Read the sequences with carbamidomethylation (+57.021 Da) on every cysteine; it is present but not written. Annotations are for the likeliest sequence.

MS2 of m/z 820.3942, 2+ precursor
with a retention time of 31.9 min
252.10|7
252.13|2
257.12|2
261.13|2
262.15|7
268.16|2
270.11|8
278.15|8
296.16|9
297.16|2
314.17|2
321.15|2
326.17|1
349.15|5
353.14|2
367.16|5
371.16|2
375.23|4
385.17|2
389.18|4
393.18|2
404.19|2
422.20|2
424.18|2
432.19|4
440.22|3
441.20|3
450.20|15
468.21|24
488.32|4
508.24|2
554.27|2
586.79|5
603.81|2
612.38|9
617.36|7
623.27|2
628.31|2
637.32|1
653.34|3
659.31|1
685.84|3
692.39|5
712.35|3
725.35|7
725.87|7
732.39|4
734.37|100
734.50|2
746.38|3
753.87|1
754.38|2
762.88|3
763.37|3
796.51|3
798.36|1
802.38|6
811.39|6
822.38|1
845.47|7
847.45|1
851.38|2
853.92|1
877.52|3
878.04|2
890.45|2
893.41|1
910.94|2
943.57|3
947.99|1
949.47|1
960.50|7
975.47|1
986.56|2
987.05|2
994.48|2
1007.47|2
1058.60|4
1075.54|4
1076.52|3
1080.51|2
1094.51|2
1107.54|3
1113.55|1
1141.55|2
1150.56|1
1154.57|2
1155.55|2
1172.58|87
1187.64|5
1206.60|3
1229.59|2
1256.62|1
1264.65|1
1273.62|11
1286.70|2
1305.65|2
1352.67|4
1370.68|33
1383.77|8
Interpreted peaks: 262.15 y(2) | 375.23 y(3) | 488.32 y(4) | 617.36 y(5) | 732.39 y(6) | 845.47 y(7) | 960.50 y(8) | 1075.54 y(9) | 1172.58 y(10) | 586.79 y(10)^2 | 1273.62 y(11) | 637.32 y(11)^2 | 1370.68 y(12) | 685.84 y(12)^2 | 734.37 y(13)^2 | 762.88 y(14)^2 | 270.11 b(3) | 367.16 b(4) | 468.21 b(5) | 1154.57 y(10)-H2O | 1155.55 y(10)-NH3 | 628.31 y(11)-H2O^2 | 1352.67 y(12)-H2O | 753.87 y(14)-H2O^2 | 252.10 b(3)-H2O | 349.15 b(4)-H2O | 450.20 b(5)-H2O | 440.22 a(5) | 811.39 p-H2O^2 | 252.13 int(GPP) | 278.15 int(PPT-H2O) | 296.16 int(PPT) | 508.24 int(PPTPD) | 623.27 int(PPTPDD) | 754.38 y(14)-H2O^2 13C
Suggested sequence: N(deam)GPPTPDDLDELLSR
Probability: 0.98
Competing matches: nothing close
Modifications: deamidation on N1; Elemental formula: C69H110N18O28; Calculated monoisotopic mass: 1638.7737 Da; Neutral mass: 1638.774 Da

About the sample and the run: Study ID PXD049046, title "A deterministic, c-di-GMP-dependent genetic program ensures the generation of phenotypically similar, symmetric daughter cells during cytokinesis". The analysed material came from Myxococcus xanthus. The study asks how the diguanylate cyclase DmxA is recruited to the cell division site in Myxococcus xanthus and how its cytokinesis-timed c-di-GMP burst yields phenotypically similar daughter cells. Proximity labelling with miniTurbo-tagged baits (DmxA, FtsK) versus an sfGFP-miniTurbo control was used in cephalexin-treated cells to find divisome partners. Sample details: material: cells; treatment: biotin 100 µM and cephalexin 35 µg/ml; time: 4 h; medium: 1% CTT liquid medium; extract: streptavidin enrichment of biotinylated proteins, on-bead tryptic digest. Digested with trypsin. Acquired on Orbitrap Exploris 480 with HCD.